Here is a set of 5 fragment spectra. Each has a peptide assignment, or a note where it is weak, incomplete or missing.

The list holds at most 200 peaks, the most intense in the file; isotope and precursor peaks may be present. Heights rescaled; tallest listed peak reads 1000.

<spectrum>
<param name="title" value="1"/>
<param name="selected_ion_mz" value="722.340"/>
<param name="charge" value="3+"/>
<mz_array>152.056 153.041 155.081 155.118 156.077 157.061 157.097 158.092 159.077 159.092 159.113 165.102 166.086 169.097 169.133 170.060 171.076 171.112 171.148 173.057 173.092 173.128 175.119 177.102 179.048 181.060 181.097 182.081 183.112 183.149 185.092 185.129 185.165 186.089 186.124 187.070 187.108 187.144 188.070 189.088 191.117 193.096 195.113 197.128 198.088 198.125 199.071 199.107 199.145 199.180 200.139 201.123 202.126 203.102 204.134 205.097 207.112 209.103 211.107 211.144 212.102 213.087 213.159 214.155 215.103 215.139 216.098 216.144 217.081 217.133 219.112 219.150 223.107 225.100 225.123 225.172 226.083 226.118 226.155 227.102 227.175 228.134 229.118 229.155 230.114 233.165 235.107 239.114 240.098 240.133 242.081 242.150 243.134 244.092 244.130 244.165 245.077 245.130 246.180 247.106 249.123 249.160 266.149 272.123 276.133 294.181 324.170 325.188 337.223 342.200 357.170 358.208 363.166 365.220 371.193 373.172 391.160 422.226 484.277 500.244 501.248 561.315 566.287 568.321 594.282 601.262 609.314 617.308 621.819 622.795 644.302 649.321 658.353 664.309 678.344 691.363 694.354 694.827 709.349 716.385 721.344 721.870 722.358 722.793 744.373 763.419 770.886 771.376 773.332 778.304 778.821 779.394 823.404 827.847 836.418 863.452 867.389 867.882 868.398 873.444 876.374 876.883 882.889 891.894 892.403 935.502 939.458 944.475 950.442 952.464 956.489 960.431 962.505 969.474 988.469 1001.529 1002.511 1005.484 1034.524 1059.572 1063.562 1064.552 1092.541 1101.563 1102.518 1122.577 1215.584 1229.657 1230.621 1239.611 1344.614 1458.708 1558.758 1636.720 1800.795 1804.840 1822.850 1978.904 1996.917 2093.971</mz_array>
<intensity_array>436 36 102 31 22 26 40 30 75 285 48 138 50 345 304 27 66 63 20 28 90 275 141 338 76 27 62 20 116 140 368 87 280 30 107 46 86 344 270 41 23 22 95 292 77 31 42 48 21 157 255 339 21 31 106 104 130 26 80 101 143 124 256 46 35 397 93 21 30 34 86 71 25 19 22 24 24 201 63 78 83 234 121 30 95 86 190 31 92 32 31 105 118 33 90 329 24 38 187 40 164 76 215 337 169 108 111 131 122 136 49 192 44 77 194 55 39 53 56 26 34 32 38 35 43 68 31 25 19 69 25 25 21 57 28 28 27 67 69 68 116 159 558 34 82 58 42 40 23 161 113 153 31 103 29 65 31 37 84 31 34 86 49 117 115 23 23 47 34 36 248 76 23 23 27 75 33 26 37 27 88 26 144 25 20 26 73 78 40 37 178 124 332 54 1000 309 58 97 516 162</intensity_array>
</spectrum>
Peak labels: y2 +VK at 246.180, y18 at 1800.795, y19++ +V at 950.442, y20 +P at 1996.917, y21 +P at 2093.971, b2 +AP at 169.097, b3 +P at 266.149, b4 +V at 365.220, b13 at 1034.524, y2-NH3 at 229.155, y18-H2O++ at 891.894, y20-H2O at 1978.904, a4 at 337.223, y18-H2O++ M+1 at 892.403
Top hit: APPVPGAVSGGSGEVDELFDVK and a calcium ion in place of two protons (+37.947 Da), position not fixed by the fragments, probability 30%

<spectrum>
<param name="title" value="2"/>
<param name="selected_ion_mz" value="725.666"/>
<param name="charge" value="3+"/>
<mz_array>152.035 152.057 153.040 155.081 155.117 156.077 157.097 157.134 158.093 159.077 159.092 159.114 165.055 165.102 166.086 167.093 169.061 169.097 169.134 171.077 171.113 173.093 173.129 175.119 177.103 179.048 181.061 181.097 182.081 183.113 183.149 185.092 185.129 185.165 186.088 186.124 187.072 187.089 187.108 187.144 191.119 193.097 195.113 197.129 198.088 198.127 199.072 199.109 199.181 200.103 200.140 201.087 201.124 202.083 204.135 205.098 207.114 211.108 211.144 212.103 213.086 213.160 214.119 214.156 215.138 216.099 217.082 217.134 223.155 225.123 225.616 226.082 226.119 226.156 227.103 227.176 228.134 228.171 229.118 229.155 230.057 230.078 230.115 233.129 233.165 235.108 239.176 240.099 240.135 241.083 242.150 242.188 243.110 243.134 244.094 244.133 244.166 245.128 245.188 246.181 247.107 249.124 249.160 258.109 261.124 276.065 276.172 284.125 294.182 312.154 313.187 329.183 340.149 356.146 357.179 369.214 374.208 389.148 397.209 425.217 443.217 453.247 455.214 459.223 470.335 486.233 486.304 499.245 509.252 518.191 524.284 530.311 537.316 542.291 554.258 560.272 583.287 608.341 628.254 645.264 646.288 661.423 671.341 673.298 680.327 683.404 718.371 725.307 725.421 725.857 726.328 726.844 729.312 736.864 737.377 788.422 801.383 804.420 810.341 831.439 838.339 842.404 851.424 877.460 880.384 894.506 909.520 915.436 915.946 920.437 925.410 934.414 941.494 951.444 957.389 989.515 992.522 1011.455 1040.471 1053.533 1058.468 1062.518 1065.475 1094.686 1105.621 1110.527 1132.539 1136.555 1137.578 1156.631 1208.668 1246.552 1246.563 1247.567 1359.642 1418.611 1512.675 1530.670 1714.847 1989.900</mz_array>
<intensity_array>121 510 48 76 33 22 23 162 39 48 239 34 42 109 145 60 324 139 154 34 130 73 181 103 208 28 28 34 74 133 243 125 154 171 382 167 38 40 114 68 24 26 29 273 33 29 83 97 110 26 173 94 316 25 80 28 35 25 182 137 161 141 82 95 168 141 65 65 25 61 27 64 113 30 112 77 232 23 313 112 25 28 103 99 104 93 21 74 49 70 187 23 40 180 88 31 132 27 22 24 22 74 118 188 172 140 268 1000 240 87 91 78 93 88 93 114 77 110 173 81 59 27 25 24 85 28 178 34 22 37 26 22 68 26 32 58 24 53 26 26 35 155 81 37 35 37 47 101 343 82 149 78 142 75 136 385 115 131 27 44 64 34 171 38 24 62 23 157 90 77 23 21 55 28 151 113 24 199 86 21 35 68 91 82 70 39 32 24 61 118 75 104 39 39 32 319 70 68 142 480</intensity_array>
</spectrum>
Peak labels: none
Top hit: not identified

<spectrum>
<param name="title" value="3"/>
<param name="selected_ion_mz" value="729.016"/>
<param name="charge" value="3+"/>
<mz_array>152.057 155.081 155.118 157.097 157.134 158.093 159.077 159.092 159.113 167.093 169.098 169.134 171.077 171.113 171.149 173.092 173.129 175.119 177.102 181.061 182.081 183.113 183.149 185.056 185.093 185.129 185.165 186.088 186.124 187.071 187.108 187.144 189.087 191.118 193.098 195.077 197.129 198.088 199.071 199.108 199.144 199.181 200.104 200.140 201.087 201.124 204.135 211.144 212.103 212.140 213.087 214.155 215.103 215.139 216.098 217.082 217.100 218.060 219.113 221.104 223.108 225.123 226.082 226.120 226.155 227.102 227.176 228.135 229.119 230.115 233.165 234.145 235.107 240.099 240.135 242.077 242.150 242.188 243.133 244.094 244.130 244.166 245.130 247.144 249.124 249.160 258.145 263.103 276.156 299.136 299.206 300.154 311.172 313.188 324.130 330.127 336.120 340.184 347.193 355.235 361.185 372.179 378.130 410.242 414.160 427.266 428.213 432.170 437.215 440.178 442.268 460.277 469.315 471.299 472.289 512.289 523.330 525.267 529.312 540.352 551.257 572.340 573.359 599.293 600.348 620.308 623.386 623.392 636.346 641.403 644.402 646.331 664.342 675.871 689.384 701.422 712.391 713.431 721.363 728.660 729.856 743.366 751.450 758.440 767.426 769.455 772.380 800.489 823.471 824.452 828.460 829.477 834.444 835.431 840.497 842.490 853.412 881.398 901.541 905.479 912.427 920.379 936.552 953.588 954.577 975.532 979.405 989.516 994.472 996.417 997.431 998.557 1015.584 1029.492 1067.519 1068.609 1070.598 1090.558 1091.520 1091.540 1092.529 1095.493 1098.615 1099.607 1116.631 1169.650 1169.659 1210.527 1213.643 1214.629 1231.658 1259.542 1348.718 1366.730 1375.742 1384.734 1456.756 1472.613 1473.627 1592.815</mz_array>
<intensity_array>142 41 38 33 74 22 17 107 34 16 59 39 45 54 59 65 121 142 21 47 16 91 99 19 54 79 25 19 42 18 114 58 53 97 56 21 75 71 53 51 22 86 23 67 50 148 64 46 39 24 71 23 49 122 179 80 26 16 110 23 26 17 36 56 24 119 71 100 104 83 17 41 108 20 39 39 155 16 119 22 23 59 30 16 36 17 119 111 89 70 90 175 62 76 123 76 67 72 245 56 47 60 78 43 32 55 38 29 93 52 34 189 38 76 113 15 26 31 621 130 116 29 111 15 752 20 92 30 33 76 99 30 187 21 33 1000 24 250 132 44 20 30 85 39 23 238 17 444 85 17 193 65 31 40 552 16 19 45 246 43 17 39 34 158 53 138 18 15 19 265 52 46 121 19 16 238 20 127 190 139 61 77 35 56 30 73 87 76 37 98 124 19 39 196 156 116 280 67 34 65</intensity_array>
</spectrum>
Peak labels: y1 +R at 175.119, y4 +PSI at 472.289, y5 +G at 529.312, y6 +A at 600.348, y7 +I at 713.431, y8 +D at 828.460, y9 +F at 975.532, y10 +D at 1090.558, b2 +EH[Carbamidomethyl] at 324.130, b3 +I at 437.215, b3++ at 219.113, b4 +N at 551.257, b5 +L at 664.342, b6 +G at 721.363, b6++ at 361.185, b7 +C[Carbamidomethyl] at 881.398, b8 +D at 996.417, b9 +V at 1095.493, b10 +D at 1210.527, b12 +FD at 1472.613, y1-NH3 at 158.093, y4-NH3++ at 228.135, y5-NH3 at 512.289, b5-H2O at 646.331, b8-NH3 at 979.405, a5 at 636.346, internal AGP at 226.120, internal IAG at 242.150, internal DIA at 300.154, internal DVD at 330.127, internal DFD at 378.130, b12 M+1 at 1473.627
Top hit: EH[Carbamidomethyl]INLGC[Carbamidomethyl]DVDFDIAGPSIR, probability 40% / [Carbamidomethyl]-EHINLGC[Carbamidomethyl]DVDFDIAGPSIR, probability 25% / E[Carbamidomethyl]HINLGC[Carbamidomethyl]DVDFDIAGPSIR, probability 10%

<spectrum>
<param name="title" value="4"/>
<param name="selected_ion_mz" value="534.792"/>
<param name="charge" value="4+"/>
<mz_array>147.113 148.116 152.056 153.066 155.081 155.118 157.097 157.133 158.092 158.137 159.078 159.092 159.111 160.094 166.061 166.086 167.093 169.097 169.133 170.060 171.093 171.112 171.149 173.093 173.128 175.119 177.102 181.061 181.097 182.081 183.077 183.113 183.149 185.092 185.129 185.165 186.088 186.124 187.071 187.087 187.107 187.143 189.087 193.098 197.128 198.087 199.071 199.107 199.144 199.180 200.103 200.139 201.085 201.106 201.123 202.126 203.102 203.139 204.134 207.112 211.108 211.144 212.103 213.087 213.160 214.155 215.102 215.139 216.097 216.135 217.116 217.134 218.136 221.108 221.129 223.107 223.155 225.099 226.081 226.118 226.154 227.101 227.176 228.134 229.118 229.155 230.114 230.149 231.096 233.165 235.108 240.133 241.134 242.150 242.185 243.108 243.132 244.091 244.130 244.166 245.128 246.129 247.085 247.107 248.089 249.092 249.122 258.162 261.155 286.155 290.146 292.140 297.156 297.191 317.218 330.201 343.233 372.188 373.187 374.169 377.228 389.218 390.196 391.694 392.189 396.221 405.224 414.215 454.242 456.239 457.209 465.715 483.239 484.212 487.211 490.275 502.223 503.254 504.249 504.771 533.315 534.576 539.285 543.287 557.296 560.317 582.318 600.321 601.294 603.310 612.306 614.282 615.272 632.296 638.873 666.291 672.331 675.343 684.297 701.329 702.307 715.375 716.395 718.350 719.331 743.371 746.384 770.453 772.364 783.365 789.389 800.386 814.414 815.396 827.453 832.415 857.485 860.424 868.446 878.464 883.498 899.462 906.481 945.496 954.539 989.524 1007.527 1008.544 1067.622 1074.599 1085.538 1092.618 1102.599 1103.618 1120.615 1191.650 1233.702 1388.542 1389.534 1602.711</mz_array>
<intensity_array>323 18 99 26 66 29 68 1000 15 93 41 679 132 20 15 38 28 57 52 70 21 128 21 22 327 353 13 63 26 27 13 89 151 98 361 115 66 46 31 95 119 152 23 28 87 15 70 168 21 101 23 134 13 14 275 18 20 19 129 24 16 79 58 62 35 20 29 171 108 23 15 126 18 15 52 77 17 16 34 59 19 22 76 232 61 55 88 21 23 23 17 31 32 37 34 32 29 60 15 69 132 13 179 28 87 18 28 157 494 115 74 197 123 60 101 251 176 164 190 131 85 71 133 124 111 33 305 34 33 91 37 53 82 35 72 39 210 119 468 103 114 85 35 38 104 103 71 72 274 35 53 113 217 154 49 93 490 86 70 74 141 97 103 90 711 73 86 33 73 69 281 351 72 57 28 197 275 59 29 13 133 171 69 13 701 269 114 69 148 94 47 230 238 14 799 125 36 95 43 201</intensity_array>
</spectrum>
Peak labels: y1 +K at 147.113, y2 +G at 204.134, y3 +G at 261.155, y4 +Q[Deamidated] at 390.196, y6 +QN at 632.296, y7 +S at 719.331, y8 +L at 832.415, y9 +L at 945.496, b2 +AL at 185.129, b11 at 1191.650, y2-H2O at 186.124, y2-NH3 at 187.107, y3-NH3 at 244.130, y4-H2O at 372.188, y4-NH3++ at 187.087, y5-NH3 at 487.211, y6-NH3 at 615.272, y7-NH3 at 702.307, y8-NH3 at 815.396, a2 at 157.133, internal Q[Deamidated]GG at 244.091, internal PGH at 292.140, internal PFE at 374.169, internal LPGH at 405.224, internal PGHLK at 533.315, y1 M+1 at 148.116, a2 M+1 at 158.137
Top hit: ALPGHLKPFETLLSQNQ[Deamidated]GGK, probability 80% / ALPGHLKPFETLLSQN[Deamidated]QGGK, probability 15%

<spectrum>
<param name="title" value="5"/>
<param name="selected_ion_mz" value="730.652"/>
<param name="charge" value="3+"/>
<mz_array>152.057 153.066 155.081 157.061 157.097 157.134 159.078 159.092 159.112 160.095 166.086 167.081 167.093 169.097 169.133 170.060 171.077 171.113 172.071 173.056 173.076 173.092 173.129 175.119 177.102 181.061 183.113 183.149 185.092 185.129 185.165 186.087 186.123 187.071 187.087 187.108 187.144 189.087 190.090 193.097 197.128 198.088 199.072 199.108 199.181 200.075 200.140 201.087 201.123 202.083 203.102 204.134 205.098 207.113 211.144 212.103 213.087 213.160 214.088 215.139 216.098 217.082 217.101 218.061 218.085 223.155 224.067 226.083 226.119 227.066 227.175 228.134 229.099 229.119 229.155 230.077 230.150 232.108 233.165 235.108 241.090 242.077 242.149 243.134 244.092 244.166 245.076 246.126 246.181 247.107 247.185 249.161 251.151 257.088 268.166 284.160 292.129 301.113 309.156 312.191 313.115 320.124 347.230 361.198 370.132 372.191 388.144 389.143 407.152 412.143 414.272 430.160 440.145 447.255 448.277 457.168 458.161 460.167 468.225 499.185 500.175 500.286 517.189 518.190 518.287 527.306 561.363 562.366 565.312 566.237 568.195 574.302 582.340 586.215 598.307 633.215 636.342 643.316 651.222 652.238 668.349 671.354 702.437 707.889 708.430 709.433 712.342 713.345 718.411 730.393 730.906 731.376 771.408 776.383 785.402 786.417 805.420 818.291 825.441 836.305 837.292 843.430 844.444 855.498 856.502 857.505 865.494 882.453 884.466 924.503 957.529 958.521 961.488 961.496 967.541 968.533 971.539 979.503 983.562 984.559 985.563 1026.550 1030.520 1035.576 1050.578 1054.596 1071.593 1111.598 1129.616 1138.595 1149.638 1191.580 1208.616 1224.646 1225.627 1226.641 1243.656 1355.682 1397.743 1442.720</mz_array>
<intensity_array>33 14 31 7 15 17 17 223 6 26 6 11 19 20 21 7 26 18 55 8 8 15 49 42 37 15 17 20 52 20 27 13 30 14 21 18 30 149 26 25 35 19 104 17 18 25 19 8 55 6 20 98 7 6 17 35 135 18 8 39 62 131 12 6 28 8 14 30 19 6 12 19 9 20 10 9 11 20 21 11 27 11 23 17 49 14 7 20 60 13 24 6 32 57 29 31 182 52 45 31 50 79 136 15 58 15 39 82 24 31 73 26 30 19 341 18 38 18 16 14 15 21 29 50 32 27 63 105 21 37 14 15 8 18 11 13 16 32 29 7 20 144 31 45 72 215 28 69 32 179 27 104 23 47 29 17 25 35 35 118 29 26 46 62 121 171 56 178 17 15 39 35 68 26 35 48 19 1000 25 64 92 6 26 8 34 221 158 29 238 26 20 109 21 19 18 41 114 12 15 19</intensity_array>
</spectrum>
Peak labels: y2 +GK at 204.134, y3++ +L at 159.112, y4 +P at 414.272, y5 +C[Carbamidomethyl] at 574.302, y6 +P at 671.354, y7 +N at 785.402, y8 +P at 882.453, y9 +P at 979.503, y11 +PD at 1191.580, b1 +[Carbamidomethyl]-D at 173.056, b2 +F at 320.124, b3 +S at 407.152, b5 +ED at 651.222, b7 +QG at 836.305, y2-H2O at 186.123, y2-NH3 at 187.108, b3-H2O at 389.143, b4-H2O at 518.190, b5-H2O at 633.215, b7-H2O at 818.291, a2 at 292.129, internal PLG at 268.166, internal DQG at 301.113, internal PPN at 309.156, internal EDQG at 430.160, internal SEDQ at 460.167, internal PC[Carbamidomethyl]PL at 468.225, internal PPNPC[Carbamidomethyl] at 566.237
Top hit: [Carbamidomethyl]-DFSEDQGYPDPPNPC[Carbamidomethyl]PLGK, probability 70%

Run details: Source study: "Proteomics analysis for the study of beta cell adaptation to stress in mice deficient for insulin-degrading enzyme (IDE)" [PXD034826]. Organism(s): Mus musculus. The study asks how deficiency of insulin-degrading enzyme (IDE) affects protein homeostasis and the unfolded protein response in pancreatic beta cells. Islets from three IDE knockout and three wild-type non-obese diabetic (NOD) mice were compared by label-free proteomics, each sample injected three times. Proteolysis was carried out with trypsin. The instrument was timsTOF. Note that fragments of known charge are reported as if singly charged.